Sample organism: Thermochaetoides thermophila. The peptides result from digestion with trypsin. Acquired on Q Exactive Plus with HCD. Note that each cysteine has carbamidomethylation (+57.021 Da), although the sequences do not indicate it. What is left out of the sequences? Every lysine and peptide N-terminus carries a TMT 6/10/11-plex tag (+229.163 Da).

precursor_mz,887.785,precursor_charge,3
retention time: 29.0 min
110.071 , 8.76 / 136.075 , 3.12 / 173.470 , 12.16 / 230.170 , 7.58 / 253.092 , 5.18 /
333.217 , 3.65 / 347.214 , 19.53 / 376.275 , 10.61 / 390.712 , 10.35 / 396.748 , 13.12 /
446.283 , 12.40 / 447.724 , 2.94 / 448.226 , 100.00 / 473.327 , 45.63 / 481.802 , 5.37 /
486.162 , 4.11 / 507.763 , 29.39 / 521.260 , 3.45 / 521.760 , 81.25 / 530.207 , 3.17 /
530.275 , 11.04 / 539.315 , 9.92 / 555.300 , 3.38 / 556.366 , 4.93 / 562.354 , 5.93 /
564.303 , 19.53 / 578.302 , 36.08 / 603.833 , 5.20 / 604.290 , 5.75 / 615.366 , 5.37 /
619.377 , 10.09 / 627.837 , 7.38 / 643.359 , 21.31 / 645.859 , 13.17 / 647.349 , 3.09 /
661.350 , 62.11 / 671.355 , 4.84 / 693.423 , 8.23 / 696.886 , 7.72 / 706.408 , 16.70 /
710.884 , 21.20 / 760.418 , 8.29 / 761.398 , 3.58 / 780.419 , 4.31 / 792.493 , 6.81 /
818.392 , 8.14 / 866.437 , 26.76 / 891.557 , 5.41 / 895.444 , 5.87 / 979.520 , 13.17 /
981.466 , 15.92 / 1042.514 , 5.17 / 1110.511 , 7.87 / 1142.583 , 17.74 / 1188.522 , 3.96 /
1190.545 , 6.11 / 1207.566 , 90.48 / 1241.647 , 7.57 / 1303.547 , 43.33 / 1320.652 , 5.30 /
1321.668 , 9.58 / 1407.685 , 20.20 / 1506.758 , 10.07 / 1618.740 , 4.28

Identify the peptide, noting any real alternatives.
{"DANIHDFIVSLPEGYNTNIGSR": "99%"}

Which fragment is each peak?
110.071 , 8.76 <immonium H> / 136.075 , 3.12 <immonium Y> / 173.470 , 12.16 <unassigned> / 230.170 , 7.58 <tag ion> / 253.092 , 5.18 <int HD> /
333.217 , 3.65 <unassigned> / 347.214 , 19.53 <unassigned> / 376.275 , 10.61 <unassigned> / 390.712 , 10.35 <b5^2> / 396.748 , 13.12 <unassigned> /
446.283 , 12.40 <unassigned> / 447.724 , 2.94 <unassigned> / 448.226 , 100.00 <b6^2> / 473.327 , 45.63 <unassigned> / 481.802 , 5.37 <unassigned> /
486.162 , 4.11 <unassigned> / 507.763 , 29.39 <unassigned> / 521.260 , 3.45 <unassigned> / 521.760 , 81.25 <b7^2> / 530.207 , 3.17 <unassigned> /
530.275 , 11.04 <b3> / 539.315 , 9.92 <unassigned> / 555.300 , 3.38 <unassigned> / 556.366 , 4.93 <unassigned> / 562.354 , 5.93 <unassigned> /
564.303 , 19.53 <unassigned> / 578.302 , 36.08 <b8^2> / 603.833 , 5.20 <unassigned> / 604.290 , 5.75 <y11^2> / 615.366 , 5.37 <a4> /
619.377 , 10.09 <unassigned> / 627.837 , 7.38 <b9^2> / 643.359 , 21.31 <b4> / 645.859 , 13.17 <unassigned> / 647.349 , 3.09 <y6> /
661.350 , 62.11 <unassigned> / 671.355 , 4.84 <b10^2> / 693.423 , 8.23 <unassigned> / 696.886 , 7.72 <unassigned> / 706.408 , 16.70 <unassigned> /
710.884 , 21.20 <unassigned> / 760.418 , 8.29 <unassigned> / 761.398 , 3.58 <unassigned> / 780.419 , 4.31 <b5> / 792.493 , 6.81 <unassigned> /
818.392 , 8.14 <unassigned> / 866.437 , 26.76 <unassigned> / 891.557 , 5.41 <unassigned> / 895.444 , 5.87 <b6> / 979.520 , 13.17 <unassigned> /
981.466 , 15.92 <y9> / 1042.514 , 5.17 <b7> / 1110.511 , 7.87 <y10> / 1142.583 , 17.74 <unassigned> / 1188.522 , 3.96 <unassigned> /
1190.545 , 6.11 <y11-NH3> / 1207.566 , 90.48 <y11> / 1241.647 , 7.57 <unassigned> / 1303.547 , 43.33 <unassigned> / 1320.652 , 5.30 <y12> /
1321.668 , 9.58 <unassigned> / 1407.685 , 20.20 <y13> / 1506.758 , 10.07 <y14> / 1618.740 , 4.28 <unassigned>

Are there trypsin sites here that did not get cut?
There are none.